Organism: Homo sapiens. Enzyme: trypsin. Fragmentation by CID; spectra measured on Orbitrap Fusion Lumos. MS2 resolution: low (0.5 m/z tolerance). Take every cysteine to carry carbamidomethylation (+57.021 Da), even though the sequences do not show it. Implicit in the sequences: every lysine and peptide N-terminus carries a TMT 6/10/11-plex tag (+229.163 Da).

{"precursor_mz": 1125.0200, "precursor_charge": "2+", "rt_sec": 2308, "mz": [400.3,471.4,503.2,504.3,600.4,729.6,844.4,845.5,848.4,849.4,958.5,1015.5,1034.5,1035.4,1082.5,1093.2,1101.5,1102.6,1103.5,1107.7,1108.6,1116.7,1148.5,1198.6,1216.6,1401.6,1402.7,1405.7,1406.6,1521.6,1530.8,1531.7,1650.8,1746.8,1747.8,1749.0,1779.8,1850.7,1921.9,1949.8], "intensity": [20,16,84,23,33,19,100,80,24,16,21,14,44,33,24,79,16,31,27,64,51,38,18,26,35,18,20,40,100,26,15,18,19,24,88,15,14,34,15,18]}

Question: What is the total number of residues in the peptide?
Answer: Length: 20 residues.

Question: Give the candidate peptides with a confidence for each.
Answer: AVAEEDNGSIGEETDSSPGR
Assignment confidence: confident
Also possible: none found

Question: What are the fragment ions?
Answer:
  400.3 b2+
  471.4 b3+
  503.2 y5+
  504.3 y5+ 13C
  600.4 b4+
  844.4 b6+
  848.4 y8+
  849.4 y8+ 13C
  958.5 b7+
  1015.5 b8+
  1034.5 y10+
  1035.4 y10+ 13C
  1102.6 b9+
  1103.5 b9+ 13C
  1198.6 b10-NH3+
  1401.6 b12+
  1402.7 b12+ 13C
  1405.7 y14+
  1530.8 b13+
  1531.7 b13+ 13C
  1746.8 b15+

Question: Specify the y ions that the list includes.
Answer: y5, y8, y10 and y14.

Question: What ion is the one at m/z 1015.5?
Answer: m/z 1015.5 is due to b8+, that is, the first 8 residues (AVAEEDNG), charge 1+.

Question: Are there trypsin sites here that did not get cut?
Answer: None present.